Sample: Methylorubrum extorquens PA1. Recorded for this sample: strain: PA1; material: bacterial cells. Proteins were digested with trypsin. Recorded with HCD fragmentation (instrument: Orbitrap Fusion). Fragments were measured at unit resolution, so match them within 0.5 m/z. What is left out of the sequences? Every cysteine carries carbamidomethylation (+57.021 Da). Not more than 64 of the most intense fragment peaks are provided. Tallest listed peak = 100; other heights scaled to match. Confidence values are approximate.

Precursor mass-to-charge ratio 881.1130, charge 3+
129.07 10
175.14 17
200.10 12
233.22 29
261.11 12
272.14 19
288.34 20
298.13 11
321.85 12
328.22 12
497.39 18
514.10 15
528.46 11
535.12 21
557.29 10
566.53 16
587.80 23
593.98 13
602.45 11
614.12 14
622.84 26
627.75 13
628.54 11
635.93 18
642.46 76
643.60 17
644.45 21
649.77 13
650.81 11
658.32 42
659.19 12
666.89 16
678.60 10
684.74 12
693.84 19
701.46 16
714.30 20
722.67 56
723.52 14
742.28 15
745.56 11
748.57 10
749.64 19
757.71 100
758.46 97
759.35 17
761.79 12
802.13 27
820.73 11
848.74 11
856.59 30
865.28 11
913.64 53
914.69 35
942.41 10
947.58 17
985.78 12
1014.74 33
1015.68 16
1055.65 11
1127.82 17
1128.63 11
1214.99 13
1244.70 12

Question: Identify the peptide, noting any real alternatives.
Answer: {"FIAEERNSPEAAQAITGVDPQEIR": "high, 99%"}

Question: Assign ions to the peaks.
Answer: 175.14 is y1, 233.22 is a2, 288.34 is y2, 321.85 is y5^2, 528.46 is y4-NH3, 622.84 is b11^2, 642.46 is y5, 643.60 is y5 isotope, 658.32 is b12^2, 722.67 is b13^2, 757.71 is y6 or b14^2, 856.59 is y7, 865.28 is b16^2, 913.64 is y8, 914.69 is y8 isotope, 947.58 is b8, 1014.74 is y9, 1015.68 is y9 isotope, 1127.82 is y10, 1128.63 is y10 isotope, 1244.70 is b11